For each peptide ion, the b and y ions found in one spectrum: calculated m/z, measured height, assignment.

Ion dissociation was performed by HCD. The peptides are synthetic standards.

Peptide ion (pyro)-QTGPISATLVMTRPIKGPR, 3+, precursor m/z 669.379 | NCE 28
m/z 367.161 I 7 [b4+]
m/z 462.791 I 1 [y8++]
m/z 480.245 I 7 [b5+]
m/z 528.311 I 5 [y9++]
m/z 567.277 I 4 [b6+]
m/z 577.845 I 5 [y10++]
m/z 634.387 I 5 [y11++]
m/z 667.425 I 1 [y6+]
m/z 684.911 I 20 [y12++]
m/z 720.429 I 32 [y13++]
m/z 763.945 I 100 [y14++]
m/z 820.487 I 6 [y15++]
m/z 869.014 I 1 [y16++]

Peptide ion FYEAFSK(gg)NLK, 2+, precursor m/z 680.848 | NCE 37
m/z 147.113 I 24 [y1+]
m/z 260.197 I 12 [y2+]
m/z 311.139 I 94 [b2+]
m/z 374.240 I 64 [y3+]
m/z 425.743 I 5 [y6++]
m/z 440.182 I 33 [b3+]
m/z 511.219 I 10 [b4+]
m/z 616.378 I 44 [y4+]
m/z 703.410 I 99 [y5+]
m/z 850.478 I 77 [y6+]
m/z 921.515 I 100 [y7+]
m/z 1050.558 I 84 [y8+]
m/z 1213.621 I 13 [y9+]
m/z 1214.584 I 4 [b9+]

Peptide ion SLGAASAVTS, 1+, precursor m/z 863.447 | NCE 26
m/z 201.123 I 5 [b2+]
m/z 207.098 I 11 [y2+]
m/z 258.145 I 17 [b3+]
m/z 306.166 I 5 [y3+]
m/z 329.182 I 33 [b4+]
m/z 377.203 I 3 [y4+]
m/z 400.219 I 49 [b5+]
m/z 464.235 I 13 [y5+]
m/z 487.251 I 28 [b6+]
m/z 535.272 I 8 [y6+]
m/z 558.288 I 100 [b7+]
m/z 606.309 I 3 [y7+]
m/z 657.357 I 82 [b8+]
m/z 663.331 I 8 [y8+]
m/z 758.404 I 30 [b9+]

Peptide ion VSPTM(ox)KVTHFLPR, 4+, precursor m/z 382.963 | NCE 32
m/z 175.119 I 27 [y1+]
m/z 187.108 I 24 [b2+]
m/z 272.172 I 45 [y2+]
m/z 335.195 I 27 [y5++]
m/z 382.215 I 2 [y9+++]
m/z 385.256 I 37 [y3+]
m/z 385.719 I 16 [y6++]
m/z 415.897 I 3 [y10+++]
m/z 435.253 I 9 [y7++]
m/z 448.248 I 27 [y11+++]
m/z 477.259 I 6 [y12+++]
m/z 499.301 I 25 [y8++]
m/z 532.324 I 100 [y4+]
m/z 572.818 I 12 [y9++]
m/z 623.342 I 28 [y10++]
m/z 660.339 I 2 [b6+]
m/z 669.383 I 43 [y5+]
m/z 671.869 I 1 [y11++]
m/z 770.431 I 55 [y6+]
m/z 869.499 I 29 [y7+]
m/z 997.594 I 12 [y8+]

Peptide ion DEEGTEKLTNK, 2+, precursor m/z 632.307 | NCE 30
m/z 147.113 I 25 [y1+]
m/z 245.077 I 100 [b2+]
m/z 374.119 I 16 [b3+]
m/z 445.751 I 19 [y8++]
m/z 510.272 I 35 [y9++]
m/z 574.793 I 24 [y10++]
m/z 603.382 I 30 [y5+]
m/z 732.425 I 27 [y6+]
m/z 833.473 I 32 [y7+]
m/z 890.494 I 95 [y8+]
m/z 1019.537 I 47 [y9+]

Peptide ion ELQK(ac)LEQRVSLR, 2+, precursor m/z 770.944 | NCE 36
m/z 175.119 I 100 [y1+]
m/z 243.134 I 23 [b2+]
m/z 288.203 I 9 [y2+]
m/z 371.193 I 12 [b3+]
m/z 375.235 I 24 [y3+]
m/z 379.735 I 32 [y6++]
m/z 474.303 I 25 [y4+]
m/z 541.298 I 21 [b4+]
m/z 649.881 I 12 [y10++]
m/z 706.423 I 50 [y11++]
m/z 758.463 I 9 [y6+]
m/z 1067.584 I 8 [b8+]
m/z 1253.685 I 8 [b10+]
m/z 1366.769 I 11 [b11+]